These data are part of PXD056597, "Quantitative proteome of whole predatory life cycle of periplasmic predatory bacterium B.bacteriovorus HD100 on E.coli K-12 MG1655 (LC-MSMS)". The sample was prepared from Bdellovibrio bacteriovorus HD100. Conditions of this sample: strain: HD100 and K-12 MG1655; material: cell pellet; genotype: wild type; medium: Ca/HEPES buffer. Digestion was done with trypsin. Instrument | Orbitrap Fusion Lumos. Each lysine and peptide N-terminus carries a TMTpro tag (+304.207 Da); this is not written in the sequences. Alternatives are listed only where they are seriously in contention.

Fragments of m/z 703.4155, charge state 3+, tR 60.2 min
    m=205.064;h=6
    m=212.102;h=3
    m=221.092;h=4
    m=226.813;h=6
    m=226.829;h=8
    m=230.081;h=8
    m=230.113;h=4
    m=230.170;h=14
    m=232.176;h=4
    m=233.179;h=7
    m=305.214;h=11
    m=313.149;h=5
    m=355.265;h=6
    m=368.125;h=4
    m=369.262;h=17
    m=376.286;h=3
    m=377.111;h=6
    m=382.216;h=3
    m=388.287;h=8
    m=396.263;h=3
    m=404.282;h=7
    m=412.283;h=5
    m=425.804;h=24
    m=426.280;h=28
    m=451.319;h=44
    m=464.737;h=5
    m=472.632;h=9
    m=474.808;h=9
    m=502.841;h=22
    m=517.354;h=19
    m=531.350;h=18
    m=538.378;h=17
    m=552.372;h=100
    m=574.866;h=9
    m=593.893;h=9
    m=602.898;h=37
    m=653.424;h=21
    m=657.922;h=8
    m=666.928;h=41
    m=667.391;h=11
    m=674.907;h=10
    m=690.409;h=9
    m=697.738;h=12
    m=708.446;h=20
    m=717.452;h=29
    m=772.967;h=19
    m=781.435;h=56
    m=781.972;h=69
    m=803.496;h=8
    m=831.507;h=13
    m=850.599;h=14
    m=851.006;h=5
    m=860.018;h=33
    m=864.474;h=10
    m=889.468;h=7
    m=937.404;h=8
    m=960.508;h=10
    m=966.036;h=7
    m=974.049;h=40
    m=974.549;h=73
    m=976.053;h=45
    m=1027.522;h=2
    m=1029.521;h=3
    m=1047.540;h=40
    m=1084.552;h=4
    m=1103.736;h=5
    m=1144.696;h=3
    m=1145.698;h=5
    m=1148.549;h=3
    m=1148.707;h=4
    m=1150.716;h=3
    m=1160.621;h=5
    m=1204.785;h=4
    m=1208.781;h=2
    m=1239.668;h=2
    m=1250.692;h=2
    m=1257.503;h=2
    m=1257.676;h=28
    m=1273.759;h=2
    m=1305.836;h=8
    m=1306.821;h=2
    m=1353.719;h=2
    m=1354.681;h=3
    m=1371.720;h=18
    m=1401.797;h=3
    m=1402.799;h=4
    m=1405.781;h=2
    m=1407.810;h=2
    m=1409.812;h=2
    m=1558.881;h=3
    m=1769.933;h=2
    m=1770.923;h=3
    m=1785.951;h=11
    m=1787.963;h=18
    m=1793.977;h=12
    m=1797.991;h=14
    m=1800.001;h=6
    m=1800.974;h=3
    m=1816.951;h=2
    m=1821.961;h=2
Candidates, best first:
  KNPISAENITGLSR [very high]
PTMs: only the fixed ones
Molecular formula: C79[13C]14H160N22[15N]4O28
Mass error: +0.0 ppm
Intensity explained: 18%
Bonds covered: 7 of 13
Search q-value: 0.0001
Protein's organism: Bdellovibrio bacteriovorus
Order not fixed by the main ion series: N8-R14
Peak identities: 1047.540 y10; 426.280 b2^2; 1257.676 y12; 531.350 b4^2; 1371.720 y13; 369.262 b1^2; 697.738 p-NH3^3; 305.214 tag ion; 960.508 y9; 674.907 b7^2; 474.808 b3^2; 574.866 b5^2; 889.468 y8; 1160.621 y11; 1354.681 y13-NH3; 1029.521 y10-H2O; 1353.719 y13-H2O; 1239.668 y12-H2O